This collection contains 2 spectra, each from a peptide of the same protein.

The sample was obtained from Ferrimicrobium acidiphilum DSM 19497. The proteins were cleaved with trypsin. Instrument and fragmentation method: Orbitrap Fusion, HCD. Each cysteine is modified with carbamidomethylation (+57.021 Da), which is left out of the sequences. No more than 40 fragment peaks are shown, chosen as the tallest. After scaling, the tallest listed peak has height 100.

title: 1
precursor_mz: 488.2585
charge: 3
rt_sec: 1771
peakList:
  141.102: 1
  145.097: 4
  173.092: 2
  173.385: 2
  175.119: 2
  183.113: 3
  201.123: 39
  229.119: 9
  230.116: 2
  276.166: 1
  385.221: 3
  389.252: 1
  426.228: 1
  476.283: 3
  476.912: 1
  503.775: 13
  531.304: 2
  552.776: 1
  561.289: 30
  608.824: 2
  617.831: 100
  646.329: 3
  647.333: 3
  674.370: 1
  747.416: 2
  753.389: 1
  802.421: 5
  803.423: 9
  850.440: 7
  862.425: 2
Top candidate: DLLDRPGGYSLTR
Estimated confidence: high, 99%
Next best: none
Peak annotations: 175.119 = y1, 201.123 = a2, 229.119 = b2, 276.166 = y2, 385.221 = internal LDR, 389.252 = y3, 476.283 = y4, 503.775 = y9++, 552.776 = y10-NH3++, 561.289 = y10++, 608.824 = y11-H2O++, 617.831 = y11++, 674.370 = y12++, 753.389 = y7, 850.440 = y8

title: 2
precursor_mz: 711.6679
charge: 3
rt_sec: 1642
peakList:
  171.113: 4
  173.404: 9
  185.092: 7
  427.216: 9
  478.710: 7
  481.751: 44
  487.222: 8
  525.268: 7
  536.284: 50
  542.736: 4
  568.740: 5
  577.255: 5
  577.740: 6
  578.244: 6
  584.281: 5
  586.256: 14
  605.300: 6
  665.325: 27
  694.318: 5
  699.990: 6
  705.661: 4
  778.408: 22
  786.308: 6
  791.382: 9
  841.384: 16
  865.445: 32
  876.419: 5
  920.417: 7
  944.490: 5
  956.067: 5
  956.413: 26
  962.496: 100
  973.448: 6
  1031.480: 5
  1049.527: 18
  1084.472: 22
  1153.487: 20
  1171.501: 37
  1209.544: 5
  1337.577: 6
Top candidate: AVFHEQEDQSPSLEPTYR
Estimated confidence: high, 99%
Next best: none
Peak annotations: 171.113 = b2, 185.092 = internal SP, 427.216 = internal PSLE, 478.710 = b8++, 481.751 = y8++, 525.268 = y9++, 536.284 = y4, 542.736 = b9++, 577.255 = b10-H2O++, 577.740 = b10-NH3++, 578.244 = b10-NH3++ iso1, 584.281 = b5, 586.256 = b10++, 665.325 = y5, 705.661 = precursor-H2O+++, 778.408 = y6, 841.384 = b7, 865.445 = y7, 944.490 = y8-H2O, 956.413 = b8, 962.496 = y8, 1031.480 = y17++, 1049.527 = y9, 1084.472 = b9, 1153.487 = b10-H2O, 1171.501 = b10, 1337.577 = b12-H2O

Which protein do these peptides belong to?
Uncharacterized protein (FEAC_14840, A0A0D8FWP8).

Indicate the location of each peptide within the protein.
AVFHEQEDQSPSLEPTYR (222-239), DLLDRPGGYSLTR (240-252).

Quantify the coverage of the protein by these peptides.
Of 309 residues, they cover 31 (10%).